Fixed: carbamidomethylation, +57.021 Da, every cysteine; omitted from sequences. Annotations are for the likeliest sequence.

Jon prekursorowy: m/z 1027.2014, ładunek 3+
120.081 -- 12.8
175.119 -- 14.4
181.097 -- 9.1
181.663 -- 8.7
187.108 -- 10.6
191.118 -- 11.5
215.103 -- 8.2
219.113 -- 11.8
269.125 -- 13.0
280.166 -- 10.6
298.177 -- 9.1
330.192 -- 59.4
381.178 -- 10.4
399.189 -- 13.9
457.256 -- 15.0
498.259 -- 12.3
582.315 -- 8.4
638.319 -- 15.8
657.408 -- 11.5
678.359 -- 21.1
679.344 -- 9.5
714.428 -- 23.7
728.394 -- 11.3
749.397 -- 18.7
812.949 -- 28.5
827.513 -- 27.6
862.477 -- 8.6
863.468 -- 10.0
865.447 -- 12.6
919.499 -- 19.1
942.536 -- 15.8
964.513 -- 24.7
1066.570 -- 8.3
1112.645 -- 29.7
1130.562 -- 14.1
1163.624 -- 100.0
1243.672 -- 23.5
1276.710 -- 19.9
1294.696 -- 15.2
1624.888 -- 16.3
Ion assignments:
- y1 +R, 175.12
- y6, 657.41
- y7 +G, 714.43
- y8 +I, 827.51
- y9 +D, 942.54
- y11 +GL, 1112.65
- y12 +M, 1243.67
- y16, 1624.89
- y16++, 812.95
- y17++ +V, 862.48
- y26++, 1294.70
- b2 +FA, 219.11
- a2, 191.12
- internal-PNG, 269.13
- internal-PPQTVD, 638.32
- immonium F, 120.08
Match: FAADSPPQTVDVGAVPNGLMGLDIGPGSIKR
Probability correct: 0.90
Mass error: +0.5 ppm
Bond coverage: 11 of 30
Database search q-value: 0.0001
Source protein: Phosphoglycerate kinase (pgk, P9WID1)
Protein positions: 280-310

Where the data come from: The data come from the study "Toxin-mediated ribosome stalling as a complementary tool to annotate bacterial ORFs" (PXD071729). The sample was prepared from Mycobacterium tuberculosis H37Rv. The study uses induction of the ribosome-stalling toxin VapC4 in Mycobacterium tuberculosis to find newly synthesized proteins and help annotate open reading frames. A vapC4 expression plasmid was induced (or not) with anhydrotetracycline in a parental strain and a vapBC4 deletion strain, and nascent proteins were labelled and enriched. The proteins were cleaved with trypsin. Recorded on Orbitrap Eclipse.